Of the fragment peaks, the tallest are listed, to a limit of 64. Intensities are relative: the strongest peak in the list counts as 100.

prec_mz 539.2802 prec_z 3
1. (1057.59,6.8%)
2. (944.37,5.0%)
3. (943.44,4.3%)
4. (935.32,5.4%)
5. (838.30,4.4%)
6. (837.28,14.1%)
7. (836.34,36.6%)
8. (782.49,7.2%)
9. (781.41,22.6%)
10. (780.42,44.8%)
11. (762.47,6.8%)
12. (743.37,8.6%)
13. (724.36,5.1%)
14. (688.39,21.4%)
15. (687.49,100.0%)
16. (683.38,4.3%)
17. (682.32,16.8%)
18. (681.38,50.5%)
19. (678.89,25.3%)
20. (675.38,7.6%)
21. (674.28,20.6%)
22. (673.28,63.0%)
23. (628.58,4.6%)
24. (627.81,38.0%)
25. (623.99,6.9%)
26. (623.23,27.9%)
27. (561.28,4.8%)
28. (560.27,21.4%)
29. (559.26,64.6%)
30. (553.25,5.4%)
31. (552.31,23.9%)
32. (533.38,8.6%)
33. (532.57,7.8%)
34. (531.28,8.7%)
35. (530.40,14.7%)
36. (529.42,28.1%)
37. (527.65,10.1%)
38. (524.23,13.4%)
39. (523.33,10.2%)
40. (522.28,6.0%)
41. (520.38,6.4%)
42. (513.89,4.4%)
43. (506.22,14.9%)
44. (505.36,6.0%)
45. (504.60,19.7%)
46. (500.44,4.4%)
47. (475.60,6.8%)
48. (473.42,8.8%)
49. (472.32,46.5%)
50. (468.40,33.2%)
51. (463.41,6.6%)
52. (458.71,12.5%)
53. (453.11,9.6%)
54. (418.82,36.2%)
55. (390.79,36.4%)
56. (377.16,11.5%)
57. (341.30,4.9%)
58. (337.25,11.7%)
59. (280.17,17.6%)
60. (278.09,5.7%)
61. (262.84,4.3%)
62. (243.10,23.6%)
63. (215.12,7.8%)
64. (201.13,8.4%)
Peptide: LEPIVEVYNPEGEK (prob. 99%)
Modifications: none
Monoisotopic mass: 1614.8141 Da
Mass error: +2.9 ppm
Explained intensity: 68%
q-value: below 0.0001
Peak identities:
1. (1057.59,6.8%) b(9)+
2. (944.37,5.0%) n/a
3. (943.44,4.3%) b(8)+
4. (935.32,5.4%) y(8)+
5. (838.30,4.4%) n/a
6. (837.28,14.1%) y(7)+ 13C
7. (836.34,36.6%) y(7)+
8. (782.49,7.2%) n/a
9. (781.41,22.6%) b(7)+ 13C
10. (780.42,44.8%) b(7)+
11. (762.47,6.8%) b(7)-H2O+
12. (743.37,8.6%) n/a
13. (724.36,5.1%) n/a
14. (688.39,21.4%) n/a
15. (687.49,100.0%) y(12)++
16. (683.38,4.3%) n/a
17. (682.32,16.8%) b(6)+ 13C
18. (681.38,50.5%) b(6)+
19. (678.89,25.3%) n/a
20. (675.38,7.6%) n/a
21. (674.28,20.6%) y(6)+ 13C
22. (673.28,63.0%) y(6)+
23. (628.58,4.6%) n/a
24. (627.81,38.0%) n/a
25. (623.99,6.9%) n/a
26. (623.23,27.9%) n/a
27. (561.28,4.8%) n/a
28. (560.27,21.4%) y(5)+ 13C
29. (559.26,64.6%) y(5)+
30. (553.25,5.4%) b(5)+ 13C
31. (552.31,23.9%) b(5)+
32. (533.38,8.6%) n/a
33. (532.57,7.8%) n/a
34. (531.28,8.7%) n/a
35. (530.40,14.7%) n/a
36. (529.42,28.1%) b(9)++
37. (527.65,10.1%) n/a
38. (524.23,13.4%) n/a
39. (523.33,10.2%) n/a
40. (522.28,6.0%) n/a
41. (520.38,6.4%) b(9)-H2O++
42. (513.89,4.4%) n/a
43. (506.22,14.9%) n/a
44. (505.36,6.0%) n/a
45. (504.60,19.7%) n/a
46. (500.44,4.4%) n/a
47. (475.60,6.8%) n/a
48. (473.42,8.8%) n/a
49. (472.32,46.5%) b(8)++
50. (468.40,33.2%) y(8)++
51. (463.41,6.6%) b(8)-H2O++
52. (458.71,12.5%) n/a
53. (453.11,9.6%) b(4)+
54. (418.82,36.2%) y(7)++
55. (390.79,36.4%) b(7)++
56. (377.16,11.5%) n/a
57. (341.30,4.9%) n/a
58. (337.25,11.7%) y(6)++
59. (280.17,17.6%) y(5)++
60. (278.09,5.7%) n/a
61. (262.84,4.3%) n/a
62. (243.10,23.6%) b(2)+
63. (215.12,7.8%) a(2)+
64. (201.13,8.4%) n/a

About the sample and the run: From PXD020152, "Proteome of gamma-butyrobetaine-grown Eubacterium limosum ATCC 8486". Organism: Eubacterium limosum. Sample conditions: strain: ATCC 8486; genome: CP019962.1; material: cells; treatment: gamma-butyrobetaine as growth substrate; dose: 50 mM; medium: defined anaerobic low salt medium. Proteolytic enzyme: trypsin. Spectra from Orbitrap Fusion. Fragments were measured at unit resolution, so match them within 0.5 m/z.